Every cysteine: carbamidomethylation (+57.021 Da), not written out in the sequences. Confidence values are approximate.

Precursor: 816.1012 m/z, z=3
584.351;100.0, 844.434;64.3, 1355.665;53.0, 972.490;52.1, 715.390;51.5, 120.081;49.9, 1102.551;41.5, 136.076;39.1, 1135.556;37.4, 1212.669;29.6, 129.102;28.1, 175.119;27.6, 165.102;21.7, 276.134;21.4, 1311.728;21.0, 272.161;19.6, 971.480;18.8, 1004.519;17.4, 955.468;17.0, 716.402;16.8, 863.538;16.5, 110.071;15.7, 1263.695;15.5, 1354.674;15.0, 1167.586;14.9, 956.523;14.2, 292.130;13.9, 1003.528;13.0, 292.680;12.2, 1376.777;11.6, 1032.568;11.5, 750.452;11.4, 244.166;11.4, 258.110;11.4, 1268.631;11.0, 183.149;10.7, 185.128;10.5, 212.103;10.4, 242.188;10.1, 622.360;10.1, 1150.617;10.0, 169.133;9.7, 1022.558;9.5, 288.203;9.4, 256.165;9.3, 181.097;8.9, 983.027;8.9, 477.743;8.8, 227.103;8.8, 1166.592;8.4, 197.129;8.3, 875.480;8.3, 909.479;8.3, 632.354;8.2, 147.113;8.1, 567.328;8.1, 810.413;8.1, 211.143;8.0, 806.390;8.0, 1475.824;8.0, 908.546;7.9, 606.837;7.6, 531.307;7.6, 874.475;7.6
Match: LKPNPSLIFSDVYQEMPAQLR
Chance of being right: 0.99
Share of listed intensity explained: 55%
Backbone bonds with an ion: 11 of 20
Organism: Bos taurus
Precursor neutral mass: 2445.282 Da
Identified fragments: y5 584.351, y7 844.434, y8 972.490, y6 715.390, imm(F) 120.081, imm(Y) 136.076, y9 1135.556, b11 1212.669, y1 175.119, b12 1311.728, b17-H2O++ 971.480, y8-NH3 955.468, b8 863.538, YQ internal 292.130, y5++ 292.680, b7 750.452, QE internal 258.110, PN internal 212.103, b2 242.188, PNPSLI internal 622.360, y2 288.203, y8-H2O++ 477.743, y5-NH3 567.328, parent-NH3+++ 810.413, b11++ 606.837

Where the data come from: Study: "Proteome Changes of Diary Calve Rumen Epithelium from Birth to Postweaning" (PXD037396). Sample source (organism): Bos taurus. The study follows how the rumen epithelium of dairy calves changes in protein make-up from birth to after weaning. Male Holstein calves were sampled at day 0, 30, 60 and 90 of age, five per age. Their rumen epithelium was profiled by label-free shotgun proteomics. The protein sample was treated with trypsin for digestion. Spectra from Q Exactive HF, fragmentation method HCD.